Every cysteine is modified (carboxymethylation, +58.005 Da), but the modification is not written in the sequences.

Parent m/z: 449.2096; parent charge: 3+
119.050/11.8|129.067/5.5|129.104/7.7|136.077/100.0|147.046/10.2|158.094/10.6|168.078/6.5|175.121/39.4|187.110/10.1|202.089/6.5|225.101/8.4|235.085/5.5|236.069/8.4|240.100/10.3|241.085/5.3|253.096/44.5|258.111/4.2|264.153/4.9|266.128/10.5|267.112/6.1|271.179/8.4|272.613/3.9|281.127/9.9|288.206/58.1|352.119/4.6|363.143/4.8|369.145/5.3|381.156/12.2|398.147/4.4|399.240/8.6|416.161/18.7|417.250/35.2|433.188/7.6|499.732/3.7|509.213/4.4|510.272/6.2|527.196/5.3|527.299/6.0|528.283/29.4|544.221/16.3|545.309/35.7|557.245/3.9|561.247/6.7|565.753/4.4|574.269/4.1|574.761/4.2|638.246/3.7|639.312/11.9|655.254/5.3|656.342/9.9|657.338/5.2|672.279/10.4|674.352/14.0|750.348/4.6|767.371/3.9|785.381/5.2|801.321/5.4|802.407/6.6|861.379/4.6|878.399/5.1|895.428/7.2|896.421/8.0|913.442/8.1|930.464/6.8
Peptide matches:
1. YDHQQEQELR: high, 99%
PTMs: none
Error: +0.8 ppm
Explained intensity: 73%
Measured neutral mass: 1344.607 Da
Order not fixed by the main ion series: Y1-H3
Identified fragments: 136.077 = imm(Y), 158.094 = y1-NH3, 175.121 = y1, 225.101 = int DH-CO, 240.100 = int QE-H2O, 253.096 = int DH, 258.111 = int QE, 264.153 = y4-H2O(2+), 266.128 = int HQ, 271.179 = y2-NH3, 272.613 = b4(2+), 288.206 = y2, 381.156 = int DHQ, 398.147 = b3-H2O, 399.240 = y3-H2O, 416.161 = b3, 417.250 = y3, 509.213 = int DHQQ, 527.196 = b4-NH3, 527.299 = y4-H2O, 528.283 = y4-NH3, 544.221 = b4, 545.309 = y4, 655.254 = b5-NH3, 656.342 = y5-H2O, 672.279 = b5, 674.352 = y5, 785.381 = y6-NH3, 801.321 = b6, 802.407 = y6, 913.442 = y7-NH3, 930.464 = y7

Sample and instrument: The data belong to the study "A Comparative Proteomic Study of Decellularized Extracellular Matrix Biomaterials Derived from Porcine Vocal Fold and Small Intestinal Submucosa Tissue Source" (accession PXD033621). The sample material stems from Sus scrofa. Sample conditions: material: small intestinal submucosa; treatment: decellularized (commercial). Proteolysis was carried out with trypsin. The data come from Orbitrap Fusion.